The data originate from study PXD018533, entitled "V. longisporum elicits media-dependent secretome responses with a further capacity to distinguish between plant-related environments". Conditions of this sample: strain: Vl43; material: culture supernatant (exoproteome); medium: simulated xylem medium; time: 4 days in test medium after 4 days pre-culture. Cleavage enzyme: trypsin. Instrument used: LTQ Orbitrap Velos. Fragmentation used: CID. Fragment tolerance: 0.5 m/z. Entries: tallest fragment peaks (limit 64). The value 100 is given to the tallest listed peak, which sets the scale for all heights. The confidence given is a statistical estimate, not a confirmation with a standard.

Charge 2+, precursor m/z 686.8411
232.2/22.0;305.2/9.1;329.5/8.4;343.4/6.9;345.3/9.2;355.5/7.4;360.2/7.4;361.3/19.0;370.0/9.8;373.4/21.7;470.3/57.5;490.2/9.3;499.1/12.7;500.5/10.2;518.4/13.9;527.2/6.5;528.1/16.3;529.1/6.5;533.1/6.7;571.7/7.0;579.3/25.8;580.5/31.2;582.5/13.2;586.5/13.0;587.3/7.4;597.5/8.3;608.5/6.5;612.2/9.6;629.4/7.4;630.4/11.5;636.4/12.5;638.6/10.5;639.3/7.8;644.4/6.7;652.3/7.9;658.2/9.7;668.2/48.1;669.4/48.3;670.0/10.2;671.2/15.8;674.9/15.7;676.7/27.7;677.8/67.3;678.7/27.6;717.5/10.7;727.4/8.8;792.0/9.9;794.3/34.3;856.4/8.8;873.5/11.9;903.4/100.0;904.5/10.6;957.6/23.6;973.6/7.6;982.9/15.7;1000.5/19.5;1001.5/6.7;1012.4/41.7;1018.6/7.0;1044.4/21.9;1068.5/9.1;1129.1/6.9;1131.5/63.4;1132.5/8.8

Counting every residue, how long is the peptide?
A total of 12 residues.

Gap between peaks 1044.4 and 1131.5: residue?
The gap equals 87.1 and corresponds to serine (S), which has a residue mass of 87.0.

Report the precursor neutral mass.
Mass (neutral) 1371.668 Da, computed as (m/z − 1.00728) × 2.

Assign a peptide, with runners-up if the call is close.
IQSSYFENVGTK
How sure: secure

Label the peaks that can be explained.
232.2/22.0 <n/a>;305.2/9.1 <y3>;329.5/8.4 <n/a>;343.4/6.9 <n/a>;345.3/9.2 <n/a>;355.5/7.4 <n/a>;360.2/7.4 <n/a>;361.3/19.0 <n/a>;370.0/9.8 <n/a>;373.4/21.7 <n/a>;470.3/57.5 <n/a>;490.2/9.3 <n/a>;499.1/12.7 <n/a>;500.5/10.2 <n/a>;518.4/13.9 <y5>;527.2/6.5 <n/a>;528.1/16.3 <n/a>;529.1/6.5 <n/a>;533.1/6.7 <n/a>;571.7/7.0 <n/a>;579.3/25.8 <b5>;580.5/31.2 <n/a>;582.5/13.2 <n/a>;586.5/13.0 <n/a>;587.3/7.4 <n/a>;597.5/8.3 <n/a>;608.5/6.5 <n/a>;612.2/9.6 <n/a>;629.4/7.4 <y6-H2O>;630.4/11.5 <y11++ or y6-NH3>;636.4/12.5 <n/a>;638.6/10.5 <n/a>;639.3/7.8 <n/a>;644.4/6.7 <n/a>;652.3/7.9 <n/a>;658.2/9.7 <n/a>;668.2/48.1 <n/a>;669.4/48.3 <n/a>;670.0/10.2 <n/a>;671.2/15.8 <n/a>;674.9/15.7 <n/a>;676.7/27.7 <n/a>;677.8/67.3 <p-H2O++>;678.7/27.6 <n/a>;717.5/10.7 <n/a>;727.4/8.8 <n/a>;792.0/9.9 <n/a>;794.3/34.3 <y7>;856.4/8.8 <n/a>;873.5/11.9 <n/a>;903.4/100.0 <n/a>;904.5/10.6 <n/a>;957.6/23.6 <y8>;973.6/7.6 <n/a>;982.9/15.7 <n/a>;1000.5/19.5 <n/a>;1001.5/6.7 <n/a>;1012.4/41.7 <n/a>;1018.6/7.0 <n/a>;1044.4/21.9 <y9>;1068.5/9.1 <b9>;1129.1/6.9 <n/a>;1131.5/63.4 <y10>;1132.5/8.8 <y10 isotope>

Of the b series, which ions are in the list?
b5 and b9.

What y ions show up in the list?
y3, y5, y7, y8, y9 and y10.

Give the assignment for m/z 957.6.
m/z 957.6, ion y8, the last 8 residues (YFENVGTK), charge 1+.